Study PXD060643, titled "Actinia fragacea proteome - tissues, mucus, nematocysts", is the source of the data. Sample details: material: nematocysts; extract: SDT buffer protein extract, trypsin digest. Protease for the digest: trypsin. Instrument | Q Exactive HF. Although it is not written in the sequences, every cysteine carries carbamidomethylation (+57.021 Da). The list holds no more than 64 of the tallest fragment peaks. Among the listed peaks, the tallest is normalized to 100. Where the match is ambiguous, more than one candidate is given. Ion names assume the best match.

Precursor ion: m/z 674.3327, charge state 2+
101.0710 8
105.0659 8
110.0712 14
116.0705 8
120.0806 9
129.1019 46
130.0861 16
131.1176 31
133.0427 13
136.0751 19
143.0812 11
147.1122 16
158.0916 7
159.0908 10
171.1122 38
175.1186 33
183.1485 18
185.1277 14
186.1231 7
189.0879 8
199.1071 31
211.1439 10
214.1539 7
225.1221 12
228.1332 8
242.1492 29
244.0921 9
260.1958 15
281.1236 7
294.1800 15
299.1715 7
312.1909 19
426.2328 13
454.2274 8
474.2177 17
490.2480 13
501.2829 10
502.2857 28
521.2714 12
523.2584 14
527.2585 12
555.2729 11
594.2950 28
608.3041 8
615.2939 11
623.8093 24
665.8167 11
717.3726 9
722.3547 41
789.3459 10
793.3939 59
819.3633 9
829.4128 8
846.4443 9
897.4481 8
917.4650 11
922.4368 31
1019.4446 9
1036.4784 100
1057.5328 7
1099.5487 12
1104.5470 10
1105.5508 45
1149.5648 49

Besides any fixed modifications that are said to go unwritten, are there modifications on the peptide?
No modifications to list.

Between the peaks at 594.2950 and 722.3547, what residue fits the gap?
Difference 128.0597, in line with glutamine (Q) (residue mass 128.0586).

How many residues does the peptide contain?
The peptide has 12 residues.

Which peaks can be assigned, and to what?
175.1186	y1 +R
523.2584	y4 +NYA
594.2950	y5 +A
722.3547	y6 +Q
793.3939	y7 +A
922.4368	y8 +E
1036.4784	y9 +N
1149.5648	y10 +L
623.8093	y11++ +P
199.1071	b2 +TP
312.1909	b3 +L
426.2328	b4 +N
555.2729	b5 +E
158.0916	y1-NH3
1019.4446	y9-NH3
615.2939	y11-NH3++
294.1800	b3-H2O
608.3041	b6-H2O
171.1122	a2
665.8167	precursor-NH3++
183.1485	internal PL-CO
211.1439	internal PL
228.1332	internal LN
244.0921	internal NE
454.2274	internal PLNE
101.0710	Q immonium
136.0751	Y immonium

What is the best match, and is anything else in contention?
TPLNEAQANYAR - fairly confident, 90%

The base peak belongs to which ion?
For m/z 1036.4784, the assignment is y9: the last 9 residues (NEAQANYAR), charge 1+.

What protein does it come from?
Unconventional myosin-Ia-like isoform X1 (LOC116301549, A0A6P8IHZ6, Actinia tenebrosa), residues 391 to 402.

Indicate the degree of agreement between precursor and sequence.
Using the theoretical m/z of 674.3362, one obtains an error of -5.2 ppm.

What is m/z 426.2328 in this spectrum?
Peak at m/z 426.2328, assigned b4: the first 4 residues (TPLN), charge 1+.